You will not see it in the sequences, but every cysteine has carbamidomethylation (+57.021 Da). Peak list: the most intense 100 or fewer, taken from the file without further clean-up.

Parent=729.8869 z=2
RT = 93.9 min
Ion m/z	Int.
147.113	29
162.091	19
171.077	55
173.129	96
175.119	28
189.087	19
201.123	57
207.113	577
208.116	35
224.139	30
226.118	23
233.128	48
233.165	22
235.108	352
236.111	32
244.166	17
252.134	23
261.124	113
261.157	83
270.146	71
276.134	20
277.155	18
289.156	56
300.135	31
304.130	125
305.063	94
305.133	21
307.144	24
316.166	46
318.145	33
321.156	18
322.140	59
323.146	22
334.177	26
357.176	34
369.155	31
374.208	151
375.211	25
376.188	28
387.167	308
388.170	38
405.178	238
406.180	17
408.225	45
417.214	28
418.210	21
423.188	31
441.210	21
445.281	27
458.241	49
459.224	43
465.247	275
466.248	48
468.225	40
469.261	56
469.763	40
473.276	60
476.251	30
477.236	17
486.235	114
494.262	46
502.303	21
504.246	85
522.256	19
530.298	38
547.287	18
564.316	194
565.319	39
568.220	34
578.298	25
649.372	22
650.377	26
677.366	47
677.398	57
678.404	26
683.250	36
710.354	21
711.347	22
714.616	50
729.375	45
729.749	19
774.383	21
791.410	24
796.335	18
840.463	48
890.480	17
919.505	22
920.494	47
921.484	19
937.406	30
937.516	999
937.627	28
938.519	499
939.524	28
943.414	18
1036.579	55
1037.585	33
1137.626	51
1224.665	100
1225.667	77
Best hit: SFSTVPYIVGFNK
How sure: 0.99
Modifications: none | Elemental formula: C70H103N15O19 | Theoretical neutral mass: 1457.7555 Da | Precursor mass error: +2.6 ppm | Bond coverage: 11 of 12 | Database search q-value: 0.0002 | Measured neutral mass: 1457.759 Da | Residues the ladder does not order: S1-F2
Marked peaks: 937.516 -> y8, 207.113 -> a2, 938.519 -> y8 13C, 235.108 -> b2, 465.247 -> y4, 405.178 -> b4-H2O, 564.316 -> y5, 374.208 -> internal PYI, 304.130 -> b3-H2O, 261.124 -> internal PY, 1224.665 -> y11, 173.129 -> internal TV-CO, 504.246 -> b5-H2O, 261.157 -> y2, 1225.667 -> y11 13C, 473.276 -> internal VPYI, 322.140 -> b3, 677.398 -> y6, 201.123 -> internal TV, 469.261 -> y8++, 1036.579 -> y9, 171.077 -> internal ST-H2O, 1137.626 -> y10, 233.128 -> internal PY-CO, 466.248 -> y4 13C, 840.463 -> y7, 920.494 -> y8-NH3, 677.366 -> y12-H2O++, 494.262 -> a5, 408.225 -> y3, 469.763 -> y8++ 13C, 565.319 -> y5 13C, 530.298 -> internal PYIVG, 208.116 -> a2 13C, 1037.585 -> y9 13C, 236.111 -> b2 13C, 423.188 -> b4, 147.113 -> y1, 939.524 -> y8 13C2, 678.404 -> y6 13C, 375.211 -> internal PYI 13C, 323.146 -> b3 13C, 305.133 -> b3-H2O 13C, 418.210 -> internal VGFN, 522.256 -> b5, 189.087 -> internal ST, 547.287 -> y5-NH3, 277.155 -> internal YI, 406.180 -> b4-H2O 13C

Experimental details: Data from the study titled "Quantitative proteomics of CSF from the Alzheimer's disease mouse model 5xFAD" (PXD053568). Taxonomy: Mus musculus. The sample: material: cerebrospinal fluid. Proteolysis: trypsin. Acquisition details: instrument Q Exactive HF, fragmentation HCD.